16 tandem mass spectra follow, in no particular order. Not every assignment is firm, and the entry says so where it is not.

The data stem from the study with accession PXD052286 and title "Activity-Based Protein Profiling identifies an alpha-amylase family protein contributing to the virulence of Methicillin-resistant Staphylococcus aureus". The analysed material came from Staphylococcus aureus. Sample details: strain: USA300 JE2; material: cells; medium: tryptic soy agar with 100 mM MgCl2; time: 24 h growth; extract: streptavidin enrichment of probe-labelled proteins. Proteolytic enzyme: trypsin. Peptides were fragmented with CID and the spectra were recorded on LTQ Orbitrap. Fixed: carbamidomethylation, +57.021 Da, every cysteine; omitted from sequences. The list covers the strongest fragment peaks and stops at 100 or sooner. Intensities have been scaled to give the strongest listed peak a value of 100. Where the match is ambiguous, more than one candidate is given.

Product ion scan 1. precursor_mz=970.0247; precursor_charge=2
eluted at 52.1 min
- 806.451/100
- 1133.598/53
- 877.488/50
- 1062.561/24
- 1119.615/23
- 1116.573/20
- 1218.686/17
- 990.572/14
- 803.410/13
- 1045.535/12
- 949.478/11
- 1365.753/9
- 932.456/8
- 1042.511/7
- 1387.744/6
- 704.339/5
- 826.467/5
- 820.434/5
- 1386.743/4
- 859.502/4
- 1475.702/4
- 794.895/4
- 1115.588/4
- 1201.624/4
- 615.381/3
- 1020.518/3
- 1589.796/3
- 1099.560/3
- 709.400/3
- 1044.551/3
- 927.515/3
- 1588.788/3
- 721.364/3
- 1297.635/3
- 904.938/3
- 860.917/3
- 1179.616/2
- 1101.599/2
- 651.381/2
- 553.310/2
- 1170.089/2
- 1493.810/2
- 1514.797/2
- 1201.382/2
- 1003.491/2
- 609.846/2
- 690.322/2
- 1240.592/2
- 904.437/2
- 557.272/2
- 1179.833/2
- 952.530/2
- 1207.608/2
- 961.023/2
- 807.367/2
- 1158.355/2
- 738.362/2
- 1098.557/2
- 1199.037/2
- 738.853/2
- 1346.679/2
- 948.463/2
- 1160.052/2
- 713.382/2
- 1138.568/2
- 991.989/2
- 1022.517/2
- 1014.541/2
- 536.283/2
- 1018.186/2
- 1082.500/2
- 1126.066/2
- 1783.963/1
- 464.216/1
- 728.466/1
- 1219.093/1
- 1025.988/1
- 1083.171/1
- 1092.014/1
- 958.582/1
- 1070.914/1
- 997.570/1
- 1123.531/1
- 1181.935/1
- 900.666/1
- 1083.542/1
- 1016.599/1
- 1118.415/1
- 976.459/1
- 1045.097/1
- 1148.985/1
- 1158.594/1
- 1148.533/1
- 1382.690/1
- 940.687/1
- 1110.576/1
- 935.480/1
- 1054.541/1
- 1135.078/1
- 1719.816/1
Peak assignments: none made
ID: unknown

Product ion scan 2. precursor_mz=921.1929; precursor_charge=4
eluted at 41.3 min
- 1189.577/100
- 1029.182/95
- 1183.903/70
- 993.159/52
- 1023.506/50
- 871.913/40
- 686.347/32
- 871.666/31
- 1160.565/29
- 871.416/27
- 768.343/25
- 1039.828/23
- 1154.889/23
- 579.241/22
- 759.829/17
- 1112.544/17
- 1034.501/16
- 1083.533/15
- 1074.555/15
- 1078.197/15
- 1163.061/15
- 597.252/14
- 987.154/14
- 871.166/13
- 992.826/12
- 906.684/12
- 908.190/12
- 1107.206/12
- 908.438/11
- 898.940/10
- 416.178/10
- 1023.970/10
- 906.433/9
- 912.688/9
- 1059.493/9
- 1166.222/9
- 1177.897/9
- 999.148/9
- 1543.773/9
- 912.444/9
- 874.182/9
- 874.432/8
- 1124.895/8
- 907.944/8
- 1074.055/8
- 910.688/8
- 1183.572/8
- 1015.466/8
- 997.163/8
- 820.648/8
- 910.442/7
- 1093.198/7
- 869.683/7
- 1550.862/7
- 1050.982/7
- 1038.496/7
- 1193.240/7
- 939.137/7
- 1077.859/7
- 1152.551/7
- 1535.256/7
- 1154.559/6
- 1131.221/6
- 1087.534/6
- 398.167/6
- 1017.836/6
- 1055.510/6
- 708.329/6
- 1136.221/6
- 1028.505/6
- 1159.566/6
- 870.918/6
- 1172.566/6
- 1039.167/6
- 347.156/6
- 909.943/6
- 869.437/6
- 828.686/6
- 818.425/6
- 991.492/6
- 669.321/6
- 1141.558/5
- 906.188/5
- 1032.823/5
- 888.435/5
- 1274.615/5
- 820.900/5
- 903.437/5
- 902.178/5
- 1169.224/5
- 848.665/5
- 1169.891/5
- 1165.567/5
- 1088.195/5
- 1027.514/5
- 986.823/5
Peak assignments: none made
ID: no reliable match

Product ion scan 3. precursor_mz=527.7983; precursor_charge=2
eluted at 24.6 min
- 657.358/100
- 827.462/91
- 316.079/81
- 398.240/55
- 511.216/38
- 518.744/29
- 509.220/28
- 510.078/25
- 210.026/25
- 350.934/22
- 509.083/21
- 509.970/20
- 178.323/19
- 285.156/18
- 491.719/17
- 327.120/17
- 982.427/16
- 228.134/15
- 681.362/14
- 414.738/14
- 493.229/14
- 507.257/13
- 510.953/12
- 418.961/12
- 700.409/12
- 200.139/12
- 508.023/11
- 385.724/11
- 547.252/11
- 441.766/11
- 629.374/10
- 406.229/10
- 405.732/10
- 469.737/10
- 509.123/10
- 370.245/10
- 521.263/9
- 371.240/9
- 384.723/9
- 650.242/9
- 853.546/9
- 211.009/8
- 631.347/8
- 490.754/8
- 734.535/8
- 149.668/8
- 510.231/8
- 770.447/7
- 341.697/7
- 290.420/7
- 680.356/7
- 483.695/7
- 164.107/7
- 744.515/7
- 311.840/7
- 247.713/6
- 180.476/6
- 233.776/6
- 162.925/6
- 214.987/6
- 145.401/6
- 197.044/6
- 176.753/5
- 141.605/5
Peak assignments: {"657.358": "y6", "770.447": "y7 +I", "385.724": "y7^2", "827.462": "y8 +G", "228.134": "b2 +NI", "285.156": "b3 +G", "398.240": "b4 +I", "200.139": "a2", "370.245": "a4"}
ID: NIGIPENVAK
Match confidence: speculative, 15%
Alternative assignments: NLGIPENVAK (speculative, 15%); another sequence or form (fair, 70%)

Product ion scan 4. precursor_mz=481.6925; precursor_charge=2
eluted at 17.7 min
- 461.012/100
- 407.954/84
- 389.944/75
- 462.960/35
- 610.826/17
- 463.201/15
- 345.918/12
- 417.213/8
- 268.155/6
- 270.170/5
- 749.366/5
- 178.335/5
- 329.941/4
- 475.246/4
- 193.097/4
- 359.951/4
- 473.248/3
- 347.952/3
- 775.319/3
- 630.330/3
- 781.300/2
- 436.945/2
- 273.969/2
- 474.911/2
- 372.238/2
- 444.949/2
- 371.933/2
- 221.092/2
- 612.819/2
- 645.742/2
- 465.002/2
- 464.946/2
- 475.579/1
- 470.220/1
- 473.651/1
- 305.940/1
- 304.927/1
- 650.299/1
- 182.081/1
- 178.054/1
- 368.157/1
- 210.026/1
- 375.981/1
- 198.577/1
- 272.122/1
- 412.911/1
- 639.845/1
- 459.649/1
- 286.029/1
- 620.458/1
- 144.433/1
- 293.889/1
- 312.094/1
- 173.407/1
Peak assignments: none made
ID: not identified

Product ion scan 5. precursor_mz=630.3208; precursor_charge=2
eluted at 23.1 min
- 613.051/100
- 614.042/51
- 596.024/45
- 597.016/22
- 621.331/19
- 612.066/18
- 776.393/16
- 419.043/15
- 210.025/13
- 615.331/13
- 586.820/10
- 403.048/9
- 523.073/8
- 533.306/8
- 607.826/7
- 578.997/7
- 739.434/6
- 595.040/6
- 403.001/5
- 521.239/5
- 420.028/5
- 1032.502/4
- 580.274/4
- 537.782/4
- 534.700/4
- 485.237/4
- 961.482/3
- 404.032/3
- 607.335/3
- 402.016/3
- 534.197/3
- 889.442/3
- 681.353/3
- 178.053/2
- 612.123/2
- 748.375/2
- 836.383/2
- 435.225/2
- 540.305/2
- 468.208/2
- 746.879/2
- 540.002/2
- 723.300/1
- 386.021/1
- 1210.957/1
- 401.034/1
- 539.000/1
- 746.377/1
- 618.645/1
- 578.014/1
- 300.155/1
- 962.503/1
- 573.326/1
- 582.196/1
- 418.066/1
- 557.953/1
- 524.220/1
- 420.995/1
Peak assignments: none made
ID: none found

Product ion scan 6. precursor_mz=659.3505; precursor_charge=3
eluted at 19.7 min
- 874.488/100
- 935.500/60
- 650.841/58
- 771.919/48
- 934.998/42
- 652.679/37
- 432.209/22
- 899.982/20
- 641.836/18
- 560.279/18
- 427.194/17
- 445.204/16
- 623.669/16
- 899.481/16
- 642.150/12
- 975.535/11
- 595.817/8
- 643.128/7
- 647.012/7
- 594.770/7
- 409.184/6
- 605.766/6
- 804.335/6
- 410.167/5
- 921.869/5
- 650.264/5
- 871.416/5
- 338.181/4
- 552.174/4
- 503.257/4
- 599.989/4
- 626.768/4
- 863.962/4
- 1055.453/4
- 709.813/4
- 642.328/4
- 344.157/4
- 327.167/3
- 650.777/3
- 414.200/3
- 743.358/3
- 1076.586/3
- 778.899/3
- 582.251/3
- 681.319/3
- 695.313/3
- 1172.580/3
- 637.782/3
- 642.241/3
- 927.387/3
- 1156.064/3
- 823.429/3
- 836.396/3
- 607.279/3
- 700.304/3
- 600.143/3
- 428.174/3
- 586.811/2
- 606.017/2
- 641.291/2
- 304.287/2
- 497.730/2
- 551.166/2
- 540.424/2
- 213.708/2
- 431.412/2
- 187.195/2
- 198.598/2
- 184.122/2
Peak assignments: none made
ID: unknown

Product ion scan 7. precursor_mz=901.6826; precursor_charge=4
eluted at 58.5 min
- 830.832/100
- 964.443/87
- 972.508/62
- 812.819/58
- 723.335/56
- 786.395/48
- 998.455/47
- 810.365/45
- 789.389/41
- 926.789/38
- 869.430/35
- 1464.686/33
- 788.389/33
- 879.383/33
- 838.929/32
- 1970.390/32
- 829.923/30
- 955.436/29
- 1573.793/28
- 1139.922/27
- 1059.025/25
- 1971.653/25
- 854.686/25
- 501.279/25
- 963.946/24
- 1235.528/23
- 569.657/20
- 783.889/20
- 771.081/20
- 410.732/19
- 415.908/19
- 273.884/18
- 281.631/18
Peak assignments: {"723.335": "y7", "810.365": "y8 +S", "998.455": "y10 +TS", "879.383": "y18^2", "964.443": "y20^2 +GI", "788.389": "b7", "972.508": "b9 +AI", "1464.686": "b13", "955.436": "y20-18^2"}
ID: LMEATLEAITFDELVGIQDM[+15.9949]GAAGLTSSSSEMAAK
Match confidence: tentative, 60%
Alternative assignments: another sequence or form (tentative, 40%)

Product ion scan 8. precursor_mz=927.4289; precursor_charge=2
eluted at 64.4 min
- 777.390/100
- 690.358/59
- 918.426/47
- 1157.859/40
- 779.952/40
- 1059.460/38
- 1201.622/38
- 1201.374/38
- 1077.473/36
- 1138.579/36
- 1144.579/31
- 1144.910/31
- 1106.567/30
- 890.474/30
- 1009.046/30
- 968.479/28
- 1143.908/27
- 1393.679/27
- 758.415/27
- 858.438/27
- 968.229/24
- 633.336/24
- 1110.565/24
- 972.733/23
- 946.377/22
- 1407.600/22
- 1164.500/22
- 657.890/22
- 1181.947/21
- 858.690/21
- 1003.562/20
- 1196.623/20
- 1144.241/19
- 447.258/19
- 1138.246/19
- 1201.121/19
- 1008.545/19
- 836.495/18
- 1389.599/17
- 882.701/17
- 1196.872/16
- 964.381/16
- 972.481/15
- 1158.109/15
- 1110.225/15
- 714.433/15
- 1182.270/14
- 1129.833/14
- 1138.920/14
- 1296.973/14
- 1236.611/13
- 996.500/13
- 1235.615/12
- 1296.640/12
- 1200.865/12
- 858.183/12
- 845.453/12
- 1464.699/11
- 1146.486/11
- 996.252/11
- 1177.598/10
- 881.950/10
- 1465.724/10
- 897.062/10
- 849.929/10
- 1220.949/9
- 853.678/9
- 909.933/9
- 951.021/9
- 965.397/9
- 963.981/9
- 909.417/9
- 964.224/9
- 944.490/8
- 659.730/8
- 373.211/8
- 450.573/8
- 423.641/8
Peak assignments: none made
ID: unknown

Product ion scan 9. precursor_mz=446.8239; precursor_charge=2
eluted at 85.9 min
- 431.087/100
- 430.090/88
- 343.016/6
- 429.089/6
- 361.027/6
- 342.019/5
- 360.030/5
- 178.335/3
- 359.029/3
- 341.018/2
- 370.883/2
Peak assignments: none made
ID: not identified

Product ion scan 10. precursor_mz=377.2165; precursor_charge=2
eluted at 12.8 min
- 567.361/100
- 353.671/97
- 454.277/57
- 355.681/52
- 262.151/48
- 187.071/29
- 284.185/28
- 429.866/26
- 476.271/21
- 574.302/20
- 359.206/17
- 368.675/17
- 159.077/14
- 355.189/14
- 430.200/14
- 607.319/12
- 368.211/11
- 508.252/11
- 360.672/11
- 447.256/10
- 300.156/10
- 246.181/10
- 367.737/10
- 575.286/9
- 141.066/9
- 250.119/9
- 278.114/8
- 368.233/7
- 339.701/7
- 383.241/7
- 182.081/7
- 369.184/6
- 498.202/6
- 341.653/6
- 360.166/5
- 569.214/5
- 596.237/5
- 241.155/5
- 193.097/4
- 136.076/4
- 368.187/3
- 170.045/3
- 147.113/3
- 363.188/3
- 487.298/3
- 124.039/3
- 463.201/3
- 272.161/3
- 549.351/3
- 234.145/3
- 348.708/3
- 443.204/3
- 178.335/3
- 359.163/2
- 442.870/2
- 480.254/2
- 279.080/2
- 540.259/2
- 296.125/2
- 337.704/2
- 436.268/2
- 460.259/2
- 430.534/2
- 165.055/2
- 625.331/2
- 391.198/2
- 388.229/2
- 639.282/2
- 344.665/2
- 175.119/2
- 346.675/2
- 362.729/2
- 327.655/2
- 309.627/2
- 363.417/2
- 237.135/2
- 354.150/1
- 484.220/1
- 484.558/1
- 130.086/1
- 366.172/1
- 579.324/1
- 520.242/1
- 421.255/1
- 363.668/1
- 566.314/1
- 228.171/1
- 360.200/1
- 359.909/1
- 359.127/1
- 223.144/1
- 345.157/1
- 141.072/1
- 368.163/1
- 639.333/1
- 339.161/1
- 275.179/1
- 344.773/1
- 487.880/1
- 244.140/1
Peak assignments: none made
ID: not identified

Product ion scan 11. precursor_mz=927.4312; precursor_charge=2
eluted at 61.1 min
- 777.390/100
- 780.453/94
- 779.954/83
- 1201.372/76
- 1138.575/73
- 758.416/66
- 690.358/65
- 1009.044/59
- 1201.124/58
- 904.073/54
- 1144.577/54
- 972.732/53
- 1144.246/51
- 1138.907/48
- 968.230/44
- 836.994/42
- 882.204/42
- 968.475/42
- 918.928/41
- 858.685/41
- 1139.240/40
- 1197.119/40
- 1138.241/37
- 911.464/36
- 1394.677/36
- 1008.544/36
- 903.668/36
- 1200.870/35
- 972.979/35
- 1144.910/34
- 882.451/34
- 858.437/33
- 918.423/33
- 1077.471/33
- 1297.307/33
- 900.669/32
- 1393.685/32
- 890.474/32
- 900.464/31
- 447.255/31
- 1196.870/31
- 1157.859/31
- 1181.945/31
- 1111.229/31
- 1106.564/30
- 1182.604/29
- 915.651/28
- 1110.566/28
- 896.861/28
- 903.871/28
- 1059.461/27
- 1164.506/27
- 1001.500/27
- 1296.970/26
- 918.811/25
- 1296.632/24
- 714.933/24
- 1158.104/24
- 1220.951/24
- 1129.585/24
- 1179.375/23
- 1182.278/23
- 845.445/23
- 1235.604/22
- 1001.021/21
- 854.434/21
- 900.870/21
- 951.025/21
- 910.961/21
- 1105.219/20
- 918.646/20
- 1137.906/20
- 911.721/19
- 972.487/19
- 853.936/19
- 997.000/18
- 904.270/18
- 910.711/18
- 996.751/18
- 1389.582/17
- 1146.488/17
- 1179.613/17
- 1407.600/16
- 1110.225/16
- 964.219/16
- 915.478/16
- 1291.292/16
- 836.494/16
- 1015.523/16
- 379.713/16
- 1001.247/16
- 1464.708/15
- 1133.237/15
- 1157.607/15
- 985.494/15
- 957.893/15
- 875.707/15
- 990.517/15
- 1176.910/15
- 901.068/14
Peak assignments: none made
ID: no peptide assigned

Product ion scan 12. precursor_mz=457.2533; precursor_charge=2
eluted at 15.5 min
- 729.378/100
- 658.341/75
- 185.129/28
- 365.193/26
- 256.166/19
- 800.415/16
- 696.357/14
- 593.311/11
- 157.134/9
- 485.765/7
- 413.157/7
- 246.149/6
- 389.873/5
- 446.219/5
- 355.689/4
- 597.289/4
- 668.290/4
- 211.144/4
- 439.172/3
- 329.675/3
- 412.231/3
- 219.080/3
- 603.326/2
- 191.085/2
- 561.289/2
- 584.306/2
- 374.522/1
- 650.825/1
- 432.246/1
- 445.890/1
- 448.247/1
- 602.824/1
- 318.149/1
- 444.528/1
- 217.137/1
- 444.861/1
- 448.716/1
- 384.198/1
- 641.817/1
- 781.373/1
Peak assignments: none made
ID: unknown

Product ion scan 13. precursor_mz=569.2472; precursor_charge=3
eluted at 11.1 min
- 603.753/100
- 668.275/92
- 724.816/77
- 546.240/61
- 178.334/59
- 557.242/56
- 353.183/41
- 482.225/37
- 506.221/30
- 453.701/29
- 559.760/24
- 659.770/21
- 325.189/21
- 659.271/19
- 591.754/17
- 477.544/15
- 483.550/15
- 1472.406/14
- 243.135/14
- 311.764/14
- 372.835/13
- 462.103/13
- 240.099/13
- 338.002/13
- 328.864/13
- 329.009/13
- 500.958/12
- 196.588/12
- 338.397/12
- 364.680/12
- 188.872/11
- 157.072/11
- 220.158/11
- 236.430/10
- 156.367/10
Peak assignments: {"506.221": "y4", "453.701": "y7^2 +RDE", "546.240": "y9^2 +GQ", "603.753": "y10^2 +D", "668.275": "y11^2 +E", "724.816": "y12^2 +L", "483.550": "y12^3", "659.271": "y11-18^2", "240.099": "b2-18", "353.183": "b3-18", "482.225": "b4-18", "591.754": "b10-18^2", "243.135": "internal-LE", "659.770": "y11-18^2 isotope"}
ID: EQLEDGQRDESEDR
Match confidence: good, 90%
Chemical formula: C65H104N22O32
Mass error: +0.6 ppm
Bonds covered: 6 of 13
Order taken from the database: E1-Q2, G6-Q7, R8-E10, S11-R14

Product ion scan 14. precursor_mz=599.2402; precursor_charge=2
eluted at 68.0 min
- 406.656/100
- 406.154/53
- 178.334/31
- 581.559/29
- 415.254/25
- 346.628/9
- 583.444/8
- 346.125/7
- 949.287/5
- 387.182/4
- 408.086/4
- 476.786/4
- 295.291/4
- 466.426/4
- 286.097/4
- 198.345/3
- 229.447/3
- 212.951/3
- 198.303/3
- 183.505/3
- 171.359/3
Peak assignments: none made
ID: unidentified

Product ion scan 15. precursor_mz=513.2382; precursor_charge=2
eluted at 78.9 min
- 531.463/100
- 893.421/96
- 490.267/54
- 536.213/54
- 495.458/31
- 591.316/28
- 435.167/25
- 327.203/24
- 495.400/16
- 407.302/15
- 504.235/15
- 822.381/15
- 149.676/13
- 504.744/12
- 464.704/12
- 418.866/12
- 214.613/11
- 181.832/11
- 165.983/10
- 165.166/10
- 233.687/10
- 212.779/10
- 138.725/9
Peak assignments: none made
ID: unknown

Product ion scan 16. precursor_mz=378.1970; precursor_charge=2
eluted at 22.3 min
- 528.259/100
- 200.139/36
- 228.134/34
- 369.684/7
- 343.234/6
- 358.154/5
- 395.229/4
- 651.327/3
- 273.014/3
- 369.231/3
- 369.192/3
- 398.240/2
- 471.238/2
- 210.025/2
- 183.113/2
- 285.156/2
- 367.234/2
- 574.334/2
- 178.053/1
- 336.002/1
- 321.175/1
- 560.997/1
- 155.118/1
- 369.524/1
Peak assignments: none made
ID: unassigned